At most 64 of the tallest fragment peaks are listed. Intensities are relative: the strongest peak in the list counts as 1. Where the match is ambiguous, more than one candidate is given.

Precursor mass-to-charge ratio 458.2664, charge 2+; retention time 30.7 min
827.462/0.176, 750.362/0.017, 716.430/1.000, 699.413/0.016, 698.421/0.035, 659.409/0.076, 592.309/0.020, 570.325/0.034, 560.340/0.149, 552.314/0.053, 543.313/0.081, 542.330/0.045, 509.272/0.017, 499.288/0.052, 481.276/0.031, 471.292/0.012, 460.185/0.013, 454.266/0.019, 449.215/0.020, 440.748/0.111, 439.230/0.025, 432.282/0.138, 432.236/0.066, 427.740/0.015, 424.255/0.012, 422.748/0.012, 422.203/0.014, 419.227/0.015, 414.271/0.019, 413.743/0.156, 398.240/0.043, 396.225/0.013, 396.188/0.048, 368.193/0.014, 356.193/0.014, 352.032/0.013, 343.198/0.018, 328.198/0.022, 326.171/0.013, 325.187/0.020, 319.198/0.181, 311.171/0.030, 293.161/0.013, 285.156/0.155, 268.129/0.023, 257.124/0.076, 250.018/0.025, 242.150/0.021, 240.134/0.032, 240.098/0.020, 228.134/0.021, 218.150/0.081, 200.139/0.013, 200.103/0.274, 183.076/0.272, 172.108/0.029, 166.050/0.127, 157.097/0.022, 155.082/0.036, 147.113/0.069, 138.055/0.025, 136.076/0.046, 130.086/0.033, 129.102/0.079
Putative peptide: AQGVQLTAK, high
Modified residues: none; Formula: C39H70N12O13; Theoretical neutral mass: 914.5185 Da; Mass error: -0.3 ppm; Explained intensity: 77%; Bond coverage: 8 of 8; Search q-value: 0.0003; Order not shown by the fragments: none
Identified fragments:
129.102	y1-H2O
130.086	y1-NH3
147.113	y1
157.097	int(GV)
172.108	a2
183.076	b2-NH3
200.103	b2
200.139	y2-H2O
218.150	y2
228.134	int(VQ)
240.098	b3-NH3
242.150	int(QL)
257.124	b3
285.156	int(QGV)
319.198	y3
325.187	int(QLT-H2O)
328.198	a4
343.198	int(QLT)
356.193	b4
398.240	int(GVQL)
413.743	y8-H2O++
414.271	y4-H2O
422.748	y8++
432.282	y4
542.330	y5-H2O
543.313	y5-NH3
560.340	y5
659.409	y6
698.421	y7-H2O
716.430	y7
827.462	y8-NH3

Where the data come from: Protein cleavage by trypsin. Instrument of acquisition: Q Exactive HF.